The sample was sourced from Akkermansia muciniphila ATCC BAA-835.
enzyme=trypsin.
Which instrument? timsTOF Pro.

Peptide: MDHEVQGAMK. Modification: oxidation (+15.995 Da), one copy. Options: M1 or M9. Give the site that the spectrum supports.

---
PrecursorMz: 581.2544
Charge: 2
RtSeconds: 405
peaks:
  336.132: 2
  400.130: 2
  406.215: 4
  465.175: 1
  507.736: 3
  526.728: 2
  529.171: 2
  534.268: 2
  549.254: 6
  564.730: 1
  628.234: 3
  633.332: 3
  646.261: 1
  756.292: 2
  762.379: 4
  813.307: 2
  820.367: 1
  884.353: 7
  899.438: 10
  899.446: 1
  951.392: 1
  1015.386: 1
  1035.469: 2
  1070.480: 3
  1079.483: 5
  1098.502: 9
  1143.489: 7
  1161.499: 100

M1 fits y7 at 762.379, b8 at 884.353 and y8 at 899.438; the alternative, M9, fails to. The modification sits at M1, so the peptide is M[Oxidation]DHEVQGAMK.

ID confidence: very strong
Peaks accounted for:
1161.499  precursor
899.438  y8
884.353  b8
549.254  precursor-CH4SO++
762.379  y7
406.215  y4
628.234  b5
633.332  y6
507.736  y9++
529.171  b4
400.130  b3
756.292  b6
534.268  y5
813.307  b7
1015.386  b9
951.392  b9-CH4SO